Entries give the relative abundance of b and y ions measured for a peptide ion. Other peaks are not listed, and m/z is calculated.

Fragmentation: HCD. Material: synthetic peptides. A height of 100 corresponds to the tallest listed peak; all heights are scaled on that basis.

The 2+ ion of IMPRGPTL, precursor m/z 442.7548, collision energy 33
  (132.102, 5) [y1]
  (245.132, 4) [b2]
  (320.692, 4) [y6++]
  (387.224, 1) [y4]
  (543.325, 2) [y5]
  (640.378, 100) [y6]
  (753.408, 2) [b7]
  (771.418, 11) [y7]

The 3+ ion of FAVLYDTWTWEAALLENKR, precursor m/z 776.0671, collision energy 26
  (175.119, 2) [y1]
  (219.113, 47) [b2]
  (318.181, 38) [b3]
  (417.257, 3) [y3]
  (431.265, 8) [b4]
  (546.299, 4) [y4]
  (594.329, 2) [b5]
  (615.336, 2) [y10++]
  (659.383, 5) [y5]
  (665.859, 5) [y11++]
  (758.899, 8) [y12++]
  (772.468, 4) [y6]
  (809.423, 15) [y13++]
  (843.505, 4) [y7]
  (866.936, 38) [y14++]
  (914.542, 6) [y8]
  (948.468, 100) [y15++]
  (1005.010, 69) [y16++]
  (1043.584, 6) [y9]
  (1054.544, 31) [y17++]
  (1090.063, 6) [y18++]
  (1229.664, 6) [y10]
  (1330.711, 5) [y11]

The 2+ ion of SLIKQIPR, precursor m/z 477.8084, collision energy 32
  (175.119, 4) [y1]
  (201.123, 40) [b2]
  (272.172, 18) [y2]
  (314.207, 4) [b3]
  (321.208, 29) [y5++]
  (377.750, 26) [y6++]
  (385.256, 16) [y3]
  (434.292, 7) [y7++]
  (513.314, 74) [y4]
  (570.361, 5) [b5]
  (641.409, 100) [y5]
  (683.445, 3) [b6]
  (754.493, 58) [y6]

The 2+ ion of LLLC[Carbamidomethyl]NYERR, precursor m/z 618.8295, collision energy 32
  (175.119, 72) [y1]
  (227.175, 100) [b2]
  (331.220, 62) [y2]
  (340.259, 13) [b3]
  (369.188, 6) [y5++]
  (449.203, 14) [y6++]
  (460.263, 4) [y3]
  (500.290, 3) [b4]
  (505.745, 49) [y7++]
  (531.774, 1) [b8++]
  (562.287, 35) [y8++]
  (614.333, 2) [b5]
  (623.326, 4) [y4]
  (737.369, 8) [y5]
  (777.396, 3) [b6]
  (897.400, 17) [y6]
  (906.439, 6) [b7]
  (1010.484, 13) [y7]
  (1062.540, 20) [b8]
  (1123.568, 2) [y8]

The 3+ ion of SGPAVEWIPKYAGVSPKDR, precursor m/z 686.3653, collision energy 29
  (145.061, 3) [b2]
  (175.119, 26) [y1]
  (242.114, 18) [b3]
  (301.666, 6) [y5++]
  (313.151, 29) [b4]
  (412.219, 15) [b5]
  (496.762, 6) [y9++]
  (515.294, 9) [y4]
  (541.262, 6) [b6]
  (560.809, 6) [y10++]
  (602.326, 18) [y5]
  (609.336, 100) [y11++]
  (665.878, 21) [y12++]
  (727.341, 3) [b7]
  (758.416, 21) [y7]
  (758.917, 26) [y13++]
  (823.438, 62) [y14++]
  (829.453, 21) [y8]
  (840.425, 6) [b8]
  (872.973, 38) [y15++]
  (908.491, 21) [y16++]
  (941.989, 3) [b18++]
  (957.018, 6) [y17++]
  (992.516, 18) [y9]
  (1217.664, 35) [y11]

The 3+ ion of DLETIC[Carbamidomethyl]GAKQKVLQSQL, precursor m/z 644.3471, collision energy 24
  (132.102, 36) [y1]
  (229.118, 50) [b2]
  (260.160, 7) [y2]
  (347.193, 4) [y3]
  (358.161, 14) [b3]
  (459.209, 7) [b4]
  (572.293, 4) [b5]
  (672.353, 7) [b12++]
  (680.374, 11) [y12++]
  (728.895, 7) [b13++]
  (736.916, 11) [y13++]
  (787.440, 43) [y14++]
  (792.924, 7) [b14++]
  (836.440, 11) [b15++]
  (851.961, 100) [y15++]
  (900.470, 29) [b16++]

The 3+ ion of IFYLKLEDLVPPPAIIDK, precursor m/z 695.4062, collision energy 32
  (147.113, 4) [y1]
  (261.160, 13) [b2]
  (262.140, 3) [y2]
  (328.703, 4) [y6++]
  (375.224, 3) [y3]
  (377.229, 31) [y7++]
  (424.223, 11) [b3]
  (425.755, 92) [y8++]
  (488.308, 2) [y4]
  (511.781, 3) [b8++]
  (537.307, 5) [b4]
  (559.345, 1) [y5]
  (568.324, 1) [b9++]
  (656.398, 25) [y6]
  (665.402, 3) [b5]
  (753.451, 34) [y7]
  (778.486, 4) [b6]
  (850.503, 100) [y8]
  (907.529, 4) [b7]
  (949.572, 2) [y9]
  (1022.556, 22) [b8]
  (1135.640, 23) [b9]
  (1234.708, 7) [b10]